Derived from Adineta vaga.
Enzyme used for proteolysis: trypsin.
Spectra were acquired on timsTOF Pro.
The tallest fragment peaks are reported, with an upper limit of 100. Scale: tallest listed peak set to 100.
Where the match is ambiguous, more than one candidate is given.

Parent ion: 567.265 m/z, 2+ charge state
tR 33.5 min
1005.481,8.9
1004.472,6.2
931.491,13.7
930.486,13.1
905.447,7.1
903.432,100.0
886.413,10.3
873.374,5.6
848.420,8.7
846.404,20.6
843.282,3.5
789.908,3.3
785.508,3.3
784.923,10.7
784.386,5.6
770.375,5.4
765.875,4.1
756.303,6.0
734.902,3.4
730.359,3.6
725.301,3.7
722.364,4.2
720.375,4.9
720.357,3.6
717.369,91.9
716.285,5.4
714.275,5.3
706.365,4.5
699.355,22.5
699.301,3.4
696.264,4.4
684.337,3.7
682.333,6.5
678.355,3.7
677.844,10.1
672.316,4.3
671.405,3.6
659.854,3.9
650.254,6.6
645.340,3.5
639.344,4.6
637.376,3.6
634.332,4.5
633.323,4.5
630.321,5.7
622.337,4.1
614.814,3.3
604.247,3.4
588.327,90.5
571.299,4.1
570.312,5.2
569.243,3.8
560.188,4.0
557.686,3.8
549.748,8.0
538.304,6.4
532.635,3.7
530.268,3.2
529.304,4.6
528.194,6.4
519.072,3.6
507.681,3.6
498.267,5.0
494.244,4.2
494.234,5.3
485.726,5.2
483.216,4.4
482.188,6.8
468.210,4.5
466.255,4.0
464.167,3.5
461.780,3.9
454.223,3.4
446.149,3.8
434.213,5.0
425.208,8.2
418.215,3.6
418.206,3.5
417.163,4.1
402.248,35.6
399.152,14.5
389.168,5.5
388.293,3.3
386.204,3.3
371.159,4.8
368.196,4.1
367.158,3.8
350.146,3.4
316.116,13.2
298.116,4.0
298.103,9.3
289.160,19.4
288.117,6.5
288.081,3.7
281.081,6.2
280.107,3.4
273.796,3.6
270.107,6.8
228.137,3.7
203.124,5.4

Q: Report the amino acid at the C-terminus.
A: Arginine, written R.

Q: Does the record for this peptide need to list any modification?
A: The answer is no.

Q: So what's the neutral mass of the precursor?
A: The m/z less the proton mass (1.00728), all multiplied by 2, is 1132.515 Da.

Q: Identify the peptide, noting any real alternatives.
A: ETGEEWLNR
P(correct): 99%

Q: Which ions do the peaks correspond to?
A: 289.160 -> y2 | 402.248 -> y3 | 588.327 -> y4 | 717.369 -> y5 | 846.404 -> y6 | 903.432 -> y7 | 1004.472 -> y8 | 288.117 -> b3 | 417.163 -> b4 | 570.312 -> y4-H2O | 571.299 -> y4-NH3 | 699.355 -> y5-H2O | 886.413 -> y7-NH3 | 494.234 -> y8-NH3^2+ | 270.107 -> b3-H2O | 399.152 -> b4-H2O | 528.194 -> b5-H2O | 714.275 -> b6-H2O | 389.168 -> a4 | 298.103 -> internal-GEE-H2O | 316.116 -> internal-GEE

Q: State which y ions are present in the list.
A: y2, y3, y4, y5, y6, y7 and y8.

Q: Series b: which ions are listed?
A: b3 and b4.

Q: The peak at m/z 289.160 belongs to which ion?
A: The annotation at m/z 289.160 is y2, which stands for the last 2 residues (NR), charge 1+.